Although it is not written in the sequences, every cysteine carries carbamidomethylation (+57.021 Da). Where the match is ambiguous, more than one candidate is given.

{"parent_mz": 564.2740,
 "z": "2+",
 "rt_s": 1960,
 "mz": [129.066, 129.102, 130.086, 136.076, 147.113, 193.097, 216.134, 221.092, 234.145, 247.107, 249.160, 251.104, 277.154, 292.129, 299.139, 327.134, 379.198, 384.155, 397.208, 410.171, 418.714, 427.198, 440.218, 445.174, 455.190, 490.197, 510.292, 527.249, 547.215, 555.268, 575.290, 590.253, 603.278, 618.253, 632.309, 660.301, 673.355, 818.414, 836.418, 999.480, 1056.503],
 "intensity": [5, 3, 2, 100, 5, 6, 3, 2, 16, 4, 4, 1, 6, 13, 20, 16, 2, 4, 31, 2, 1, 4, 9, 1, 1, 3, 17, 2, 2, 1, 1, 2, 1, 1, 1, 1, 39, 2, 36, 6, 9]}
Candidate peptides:
1) AGYYYIYSK	near certain
Mods: none
Error: -0.1 ppm
Matched intensity: 97%
Bonds covered: 8 of 8
Order not shown by the fragments: none
Marked peaks:
- b2, 129.07
- y1-H2O, 129.10
- y1-NH3, 130.09
- Imm-Y, 136.08
- y1, 147.11
- int GY-CO, 193.10
- y2-H2O, 216.13
- int GY, 221.09
- y2, 234.15
- int YI-CO, 249.16
- int YS, 251.10
- int YI, 277.15
- b3, 292.13
- int YY-CO, 299.14
- int YY, 327.13
- y3-H2O, 379.20
- int GYY, 384.16
- y3, 397.21
- y6 2+, 418.71
- a4, 427.20
- int YYI, 440.22
- b4, 455.19
- int YYY, 490.20
- y4, 510.29
- int YIYS, 527.25
- int GYYY, 547.22
- precursor-H2O 2+, 555.27
- int YYYI, 603.28
- b5, 618.25
- y5, 673.36
- y6-H2O, 818.41
- y6, 836.42
- y7, 999.48
- y8, 1056.50

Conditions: Which fragmentation method? HCD. Material: synthetic peptides.